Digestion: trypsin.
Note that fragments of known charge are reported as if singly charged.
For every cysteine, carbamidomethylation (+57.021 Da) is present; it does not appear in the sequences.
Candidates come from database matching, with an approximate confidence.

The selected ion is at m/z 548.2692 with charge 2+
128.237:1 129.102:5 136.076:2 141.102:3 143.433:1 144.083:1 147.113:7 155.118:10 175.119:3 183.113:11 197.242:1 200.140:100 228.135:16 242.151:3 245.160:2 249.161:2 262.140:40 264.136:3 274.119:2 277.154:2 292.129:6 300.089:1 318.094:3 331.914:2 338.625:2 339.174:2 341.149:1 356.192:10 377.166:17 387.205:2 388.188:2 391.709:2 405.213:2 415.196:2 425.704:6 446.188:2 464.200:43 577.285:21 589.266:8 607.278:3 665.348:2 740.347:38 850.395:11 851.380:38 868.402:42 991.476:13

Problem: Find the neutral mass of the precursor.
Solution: 1094.524 Da = 2 × (m/z − 1.00728).

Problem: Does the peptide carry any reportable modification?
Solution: Yes, report deamidation on N7.

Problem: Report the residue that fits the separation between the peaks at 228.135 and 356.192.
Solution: It works out to 128.057, which fits glutamine (Q) (residue mass 128.059).

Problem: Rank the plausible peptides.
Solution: NIQYISN[Deamidated]DK
Match probability: 0.99
Other candidates: none in contention

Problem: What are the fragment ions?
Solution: y(1)-H2O 129.102 | Y immonium 136.076 | y(1) 147.113 | a(2) 200.140 | b(2) 228.135 | int. IQ 242.151 | int. YI-CO 249.161 | y(2) 262.140 | int. QY-CO 264.136 | int. YI 277.154 | int. QY 292.129 | int. SN[Deamidated]D 318.094 | b(3) 356.192 | y(3) 377.166 | int. IQY 405.213 | y(7)-H2O^2 425.704 | y(4)-H2O 446.188 | y(4) 464.200 | y(5) 577.285 | y(6) 740.347 | y(7)-H2O 850.395 | y(7)-NH3 851.380 | y(7) 868.402